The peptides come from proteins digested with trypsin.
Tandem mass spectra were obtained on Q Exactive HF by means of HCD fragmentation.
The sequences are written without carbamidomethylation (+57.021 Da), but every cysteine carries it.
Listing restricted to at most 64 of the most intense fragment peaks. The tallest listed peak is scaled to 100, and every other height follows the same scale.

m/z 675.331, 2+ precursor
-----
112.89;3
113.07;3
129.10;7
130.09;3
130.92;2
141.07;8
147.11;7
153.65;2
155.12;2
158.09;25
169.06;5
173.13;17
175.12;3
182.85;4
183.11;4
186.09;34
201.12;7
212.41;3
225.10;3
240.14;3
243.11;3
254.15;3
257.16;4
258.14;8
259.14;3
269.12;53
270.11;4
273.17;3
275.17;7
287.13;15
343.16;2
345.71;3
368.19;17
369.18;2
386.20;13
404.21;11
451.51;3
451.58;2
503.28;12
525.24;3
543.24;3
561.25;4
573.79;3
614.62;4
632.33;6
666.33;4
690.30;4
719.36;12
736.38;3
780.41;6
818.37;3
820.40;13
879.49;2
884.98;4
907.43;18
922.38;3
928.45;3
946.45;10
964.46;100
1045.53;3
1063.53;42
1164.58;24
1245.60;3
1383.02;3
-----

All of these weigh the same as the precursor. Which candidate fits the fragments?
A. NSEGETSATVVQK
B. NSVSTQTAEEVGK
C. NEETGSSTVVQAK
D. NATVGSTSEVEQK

D (NATVGSTSEVEQK).

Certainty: 0.99
Assignments: 129.10 (y1-H2O) | 130.09 (y1-NH3) | 147.11 (y1) | 158.09 (a2) | 169.06 (b2-NH3) | 173.13 (int TV-CO) | 183.11 (int TV-H2O) | 186.09 (b2) | 201.12 (int TV) | 257.16 (y2-H2O) | 258.14 (y2-NH3) | 259.14 (a3) | 269.12 (b3-H2O) | 270.11 (b3-NH3) | 275.17 (y2) | 287.13 (b3) | 368.19 (b4-H2O) | 369.18 (b4-NH3) | 386.20 (b4) | 404.21 (y3) | 503.28 (y4) | 573.79 (y11-H2O²⁺) | 632.33 (y5) | 666.33 (parent-H2O²⁺) | 719.36 (y6) | 820.40 (y7) | 907.43 (y8) | 928.45 (b10-H2O) | 946.45 (b10) | 964.46 (y9) | 1045.53 (y10-H2O) | 1063.53 (y10) | 1164.58 (y11)